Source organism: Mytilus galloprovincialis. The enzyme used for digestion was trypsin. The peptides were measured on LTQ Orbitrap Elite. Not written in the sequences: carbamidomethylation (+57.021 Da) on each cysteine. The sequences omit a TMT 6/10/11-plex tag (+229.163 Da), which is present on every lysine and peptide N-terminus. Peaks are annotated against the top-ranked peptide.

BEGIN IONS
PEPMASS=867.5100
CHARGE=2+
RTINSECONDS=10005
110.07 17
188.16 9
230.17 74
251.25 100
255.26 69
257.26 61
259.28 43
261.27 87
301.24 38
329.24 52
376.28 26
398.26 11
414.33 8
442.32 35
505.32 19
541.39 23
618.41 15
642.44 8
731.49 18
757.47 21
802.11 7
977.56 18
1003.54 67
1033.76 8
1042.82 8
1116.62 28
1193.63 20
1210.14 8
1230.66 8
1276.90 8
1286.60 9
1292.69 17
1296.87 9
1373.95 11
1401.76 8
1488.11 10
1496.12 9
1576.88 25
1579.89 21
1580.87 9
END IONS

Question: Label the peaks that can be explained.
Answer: cleaved tag = 230.17 | a1 = 301.24 | b1 = 329.24 | y1 = 376.28 | a2 = 414.33 | b2 = 442.32 | y2 = 505.32 | b3 = 541.39 | y3 = 618.41 | b4 = 642.44 | y4 = 731.49 | b5 = 757.47 | y6 = 977.56 | b7 = 1003.54 | b8 = 1116.62 | y8 = 1193.63 | y9 = 1292.69

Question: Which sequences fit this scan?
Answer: VIVTDMDIIEK
Certainty: 99%
Other possibilities: none in contention